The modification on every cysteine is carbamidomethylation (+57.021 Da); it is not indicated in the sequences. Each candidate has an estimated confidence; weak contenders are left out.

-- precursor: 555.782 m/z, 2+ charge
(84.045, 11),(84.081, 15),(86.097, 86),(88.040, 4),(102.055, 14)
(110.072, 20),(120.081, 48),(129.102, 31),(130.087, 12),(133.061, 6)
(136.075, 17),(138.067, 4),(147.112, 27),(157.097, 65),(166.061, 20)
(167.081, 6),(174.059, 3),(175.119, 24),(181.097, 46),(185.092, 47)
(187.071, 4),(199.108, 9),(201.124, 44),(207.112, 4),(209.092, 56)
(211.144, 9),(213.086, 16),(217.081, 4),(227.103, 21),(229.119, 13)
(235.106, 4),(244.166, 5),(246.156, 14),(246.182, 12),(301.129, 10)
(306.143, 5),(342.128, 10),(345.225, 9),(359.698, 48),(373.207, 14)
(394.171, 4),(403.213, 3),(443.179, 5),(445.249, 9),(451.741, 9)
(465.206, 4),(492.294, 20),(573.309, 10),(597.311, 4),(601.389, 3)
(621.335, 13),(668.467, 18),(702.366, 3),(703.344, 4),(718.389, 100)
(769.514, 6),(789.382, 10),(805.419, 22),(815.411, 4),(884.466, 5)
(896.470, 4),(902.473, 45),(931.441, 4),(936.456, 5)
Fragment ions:
| m/z | ion |
|---|---|
| 175.119 | y1 |
| 246.156 | y2 |
| 345.225 | y3 |
| 492.294 | y4 |
| 621.335 | y5 |
| 718.389 | y6 |
| 359.698 | y6^2+ |
| 805.419 | y7 |
| 403.213 | y7^2+ |
| 902.473 | y8 |
| 451.741 | y8^2+ |
| 209.092 | b2 |
| 306.143 | b3 |
| 884.466 | y8-H2O |
| 84.045 | a1 |
| 181.097 | a2 |
| 157.097 | int PS-CO |
| 167.081 | int PS-H2O |
| 185.092 | int PS |
| 199.108 | int PE-CO |
| 227.103 | int PE |
| 102.055 | Imm-E |
| 120.081 | Imm-F |
What it could be: {"(-17.03)-QPPSPEFVAR": "99%"}
Chemical formula: C51H75N13O15; Bonds covered: 8 of 9; Source protein: Guanidino acid hydrolase, mitochondrial (AGMAT, Q9BSE5)

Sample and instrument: Sample species: Homo sapiens. Recorded for this sample: run type: fraction series; strain: Hep3B; material: cells; health: hepatocellular carcinoma; method: Q Exactive, data-dependent LC-MS/MS; fraction: fraction 24. MS2 fragmentation method: HCD.